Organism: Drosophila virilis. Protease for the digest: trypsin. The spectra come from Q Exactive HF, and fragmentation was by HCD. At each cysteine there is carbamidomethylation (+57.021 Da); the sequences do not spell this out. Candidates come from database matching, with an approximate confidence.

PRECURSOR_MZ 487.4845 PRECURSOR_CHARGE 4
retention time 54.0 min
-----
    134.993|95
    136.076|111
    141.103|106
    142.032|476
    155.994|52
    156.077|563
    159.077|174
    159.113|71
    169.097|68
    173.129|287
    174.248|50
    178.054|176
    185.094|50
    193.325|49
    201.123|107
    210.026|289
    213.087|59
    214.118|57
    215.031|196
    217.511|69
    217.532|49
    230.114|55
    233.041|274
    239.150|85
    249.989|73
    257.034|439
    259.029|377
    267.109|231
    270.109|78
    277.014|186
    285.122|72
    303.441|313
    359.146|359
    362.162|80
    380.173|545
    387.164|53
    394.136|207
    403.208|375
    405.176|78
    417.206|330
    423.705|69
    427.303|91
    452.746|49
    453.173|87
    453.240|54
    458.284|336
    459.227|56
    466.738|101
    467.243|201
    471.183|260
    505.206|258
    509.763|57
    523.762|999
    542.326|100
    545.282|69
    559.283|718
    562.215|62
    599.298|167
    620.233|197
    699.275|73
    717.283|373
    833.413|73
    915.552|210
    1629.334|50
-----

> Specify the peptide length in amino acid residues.
The peptide has 17 residues.

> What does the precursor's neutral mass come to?
1945.909 Da, the result of (m/z minus 1.00728) times 4.

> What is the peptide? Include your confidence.
SLFHNPHVNALPDGYEH
Certainty: 0.99

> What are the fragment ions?
156.077: y(1) | 285.122: y(2) | 505.206: y(4) | 620.233: y(5) | 717.283: y(6) | 359.146: y(6)²⁺ | 201.123: b(2) | 599.298: b(5) | 833.413: b(7) | 417.206: b(7)²⁺ | 466.738: b(8)²⁺ | 523.762: b(9)²⁺ | 559.283: b(10)²⁺ | 267.109: y(2)-H2O | 699.275: y(6)-H2O | 467.243: b(4)-H2O | 173.129: a(2) | 185.094: int PD-CO | 213.087: int PD | 214.118: int VN | 270.109: int PDG | 562.215: int PDGYE | 136.076: Imm-Y

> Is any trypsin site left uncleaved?
None were missed.

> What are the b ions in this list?
b2, b5, b7, b8, b9 and b10.

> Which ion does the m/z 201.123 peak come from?
m/z 201.123 is due to b(2), that is, the first 2 residues (SL), charge 1+.